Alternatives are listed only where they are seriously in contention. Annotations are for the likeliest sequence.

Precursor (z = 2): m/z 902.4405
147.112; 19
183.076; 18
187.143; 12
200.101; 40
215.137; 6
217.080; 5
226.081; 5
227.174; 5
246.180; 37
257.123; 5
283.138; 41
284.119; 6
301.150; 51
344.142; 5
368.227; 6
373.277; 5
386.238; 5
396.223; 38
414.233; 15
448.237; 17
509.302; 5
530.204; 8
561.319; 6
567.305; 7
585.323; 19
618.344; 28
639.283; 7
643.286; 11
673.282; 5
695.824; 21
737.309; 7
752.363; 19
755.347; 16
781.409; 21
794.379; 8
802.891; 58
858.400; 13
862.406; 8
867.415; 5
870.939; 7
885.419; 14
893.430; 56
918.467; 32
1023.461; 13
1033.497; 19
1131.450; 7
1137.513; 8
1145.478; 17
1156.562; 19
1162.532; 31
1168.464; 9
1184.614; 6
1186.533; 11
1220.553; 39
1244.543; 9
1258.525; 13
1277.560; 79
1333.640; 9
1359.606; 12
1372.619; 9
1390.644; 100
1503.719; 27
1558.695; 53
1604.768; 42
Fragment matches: y1 = 147.11, y2 = 246.18, y4 = 448.24, y5 = 561.32, y6 = 618.34, y7 = 781.41, y8 = 918.47, y9 = 1033.50, y10 = 1162.53, y11 = 1277.56, y11++ = 639.28, y12 = 1390.64, y12++ = 695.82, y13 = 1503.72, y13++ = 752.36, y14 = 1604.77, y14++ = 802.89, b2 = 200.10, b3 = 301.15, b4 = 414.23, b9 = 1023.46, b10 = 1186.53, b14 = 1558.70, y12-H2O = 1372.62, y14-NH3++ = 794.38, y15-NH3++ = 858.40, b2-NH3 = 183.08, b3-H2O = 283.14, b3-NH3 = 284.12, b4-H2O = 396.22, b5-H2O = 509.30, a4 = 386.24, precursor-H2O++ = 893.43, int TI-CO = 187.14, int TI = 215.14, int IL = 227.17
Possible identities:
1) AQTILDEDHYGLSDVK (0.99)
Theoretical neutral mass: 1802.8687 Da
Mass error: -1.2 ppm
Matched intensity: 77%
Cleavages seen: 13 of 15

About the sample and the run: Source organism: Arabidopsis thaliana. Sample details: material: cell suspension culture; extract: GSrhino affinity purification, on-bead digest. Proteolysis was carried out with trypsin. The spectra were recorded on Q Exactive.